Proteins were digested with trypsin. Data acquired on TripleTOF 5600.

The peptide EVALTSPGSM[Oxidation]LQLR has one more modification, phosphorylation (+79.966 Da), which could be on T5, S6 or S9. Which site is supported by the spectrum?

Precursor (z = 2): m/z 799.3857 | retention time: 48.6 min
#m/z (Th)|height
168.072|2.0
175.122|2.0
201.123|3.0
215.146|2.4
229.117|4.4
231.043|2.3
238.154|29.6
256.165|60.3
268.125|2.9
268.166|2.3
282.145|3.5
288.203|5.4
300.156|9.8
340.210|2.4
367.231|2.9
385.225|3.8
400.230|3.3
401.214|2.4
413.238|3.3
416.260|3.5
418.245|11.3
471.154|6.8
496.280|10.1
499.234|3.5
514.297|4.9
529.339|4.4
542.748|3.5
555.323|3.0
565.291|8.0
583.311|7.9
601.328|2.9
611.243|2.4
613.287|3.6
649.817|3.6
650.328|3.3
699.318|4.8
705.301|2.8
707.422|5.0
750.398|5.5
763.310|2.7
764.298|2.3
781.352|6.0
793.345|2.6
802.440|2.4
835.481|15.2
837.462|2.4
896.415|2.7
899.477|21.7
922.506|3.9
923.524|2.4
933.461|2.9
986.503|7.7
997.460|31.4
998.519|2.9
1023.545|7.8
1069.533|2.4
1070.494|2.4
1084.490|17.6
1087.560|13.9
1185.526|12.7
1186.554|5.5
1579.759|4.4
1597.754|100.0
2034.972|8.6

The modification resides on S9; written in full, EVALTSPGS[Phospho]M[Oxidation]LQLR. Judged by y8²⁺ at 499.234, b6 at 601.328 and y8 at 997.460, the fit is to S9 and not to S6. For b5 at 514.297, y8 at 997.460 and y9 at 1084.490, S9 gives a match and placement on T5 gives none.

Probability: 0.99
Peak assignments: 175.12 is y1; 288.20 is y2; 416.26 is y3; 529.34 is y4; 997.46 is y8; 499.23 is y8²⁺; 1084.49 is y9; 542.75 is y9²⁺; 1185.53 is y10; 649.82 is y11²⁺; 229.12 is b2; 300.16 is b3; 413.24 is b4; 514.30 is b5; 601.33 is b6; 899.48 is y8-H3PO4; 933.46 is y8-CH4SO; 986.50 is y9-H3PO4; 1087.56 is y10-H3PO4; 282.15 is b3-H2O; 496.28 is b5-H2O; 583.31 is b6-H2O; 201.12 is a2; 750.40 is p-H3PO4²⁺